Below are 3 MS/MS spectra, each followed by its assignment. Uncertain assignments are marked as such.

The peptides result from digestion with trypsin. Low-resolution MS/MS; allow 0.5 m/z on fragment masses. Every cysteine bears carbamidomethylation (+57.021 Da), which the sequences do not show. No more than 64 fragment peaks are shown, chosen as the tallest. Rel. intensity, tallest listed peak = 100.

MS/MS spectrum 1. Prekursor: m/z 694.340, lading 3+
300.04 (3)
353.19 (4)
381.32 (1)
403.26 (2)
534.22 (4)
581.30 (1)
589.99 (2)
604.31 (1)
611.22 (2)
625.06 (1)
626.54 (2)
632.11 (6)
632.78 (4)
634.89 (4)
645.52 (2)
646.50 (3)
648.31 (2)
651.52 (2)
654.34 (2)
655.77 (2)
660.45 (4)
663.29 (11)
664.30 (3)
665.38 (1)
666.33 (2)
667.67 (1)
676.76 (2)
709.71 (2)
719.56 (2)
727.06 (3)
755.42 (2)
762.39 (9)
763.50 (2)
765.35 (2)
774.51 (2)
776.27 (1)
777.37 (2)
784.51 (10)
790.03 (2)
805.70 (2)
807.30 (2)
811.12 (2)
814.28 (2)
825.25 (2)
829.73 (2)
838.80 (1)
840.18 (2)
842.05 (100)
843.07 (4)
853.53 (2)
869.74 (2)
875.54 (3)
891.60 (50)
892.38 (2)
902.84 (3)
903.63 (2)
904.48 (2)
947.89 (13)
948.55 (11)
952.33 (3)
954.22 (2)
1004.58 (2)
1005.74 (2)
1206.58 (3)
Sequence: no peptide assigned

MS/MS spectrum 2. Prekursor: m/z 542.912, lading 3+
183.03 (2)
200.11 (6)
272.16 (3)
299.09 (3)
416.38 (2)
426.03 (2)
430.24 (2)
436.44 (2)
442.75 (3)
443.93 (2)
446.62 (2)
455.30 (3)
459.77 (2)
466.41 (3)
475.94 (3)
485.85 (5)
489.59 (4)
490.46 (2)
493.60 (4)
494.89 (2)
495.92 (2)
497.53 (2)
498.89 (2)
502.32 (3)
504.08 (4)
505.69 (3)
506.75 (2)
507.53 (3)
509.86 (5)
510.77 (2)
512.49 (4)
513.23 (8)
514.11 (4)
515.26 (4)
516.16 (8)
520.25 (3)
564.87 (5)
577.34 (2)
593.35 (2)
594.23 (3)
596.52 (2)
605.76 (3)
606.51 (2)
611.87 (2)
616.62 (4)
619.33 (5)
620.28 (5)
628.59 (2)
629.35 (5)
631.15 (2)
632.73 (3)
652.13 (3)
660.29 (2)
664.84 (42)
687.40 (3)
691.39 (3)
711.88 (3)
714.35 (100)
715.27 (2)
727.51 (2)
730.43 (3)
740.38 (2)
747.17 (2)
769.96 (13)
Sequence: AQVAETSS[+27.9949]DYDREK, 40% / AQVAETS[+27.9949]SDYDREK, 40% / AQVAET[+27.9949]SSDYDREK, 5% / none of these, 15%
Peak labels for the leading candidate: {"y12++": 714.35, "y11++": 664.84, "b2": 200.11, "b7": 687.40, "b3": 299.09}

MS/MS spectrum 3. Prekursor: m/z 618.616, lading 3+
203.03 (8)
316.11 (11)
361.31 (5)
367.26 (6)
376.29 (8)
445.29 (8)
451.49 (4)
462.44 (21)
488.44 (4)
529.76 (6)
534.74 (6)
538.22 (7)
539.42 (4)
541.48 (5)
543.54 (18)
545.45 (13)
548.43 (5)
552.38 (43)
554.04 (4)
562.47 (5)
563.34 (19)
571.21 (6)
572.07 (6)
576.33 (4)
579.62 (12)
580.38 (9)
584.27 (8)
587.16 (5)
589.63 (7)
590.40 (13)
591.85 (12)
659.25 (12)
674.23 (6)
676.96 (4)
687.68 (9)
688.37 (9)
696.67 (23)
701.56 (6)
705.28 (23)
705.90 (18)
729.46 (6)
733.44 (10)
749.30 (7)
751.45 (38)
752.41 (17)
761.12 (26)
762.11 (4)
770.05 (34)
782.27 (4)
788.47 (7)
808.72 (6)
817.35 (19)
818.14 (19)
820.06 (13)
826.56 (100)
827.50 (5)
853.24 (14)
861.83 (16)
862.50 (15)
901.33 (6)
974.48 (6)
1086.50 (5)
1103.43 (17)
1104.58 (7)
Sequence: MALEGKDDNEM[+15.9949]GTT[+27.9949]AVK, 45% / MALEGKDDNEM[+15.9949]GT[+27.9949]TAVK, 45% / none of these, 10%
Peak labels for the leading candidate: {"y15++": 826.56, "b10++": 552.38, "y7": 751.45, "y14++": 770.05, "y13++ or b13++": 705.28, "y15-H2O++": 817.35, "y7 isotope": 752.41, "b10": 1103.43, "y16++": 861.83, "b3": 316.11, "y7-H2O": 733.44, "b2": 203.03, "b4": 445.29, "y7++": 376.29, "b10 isotope": 1104.58, "b9": 974.48, "y12++": 676.96}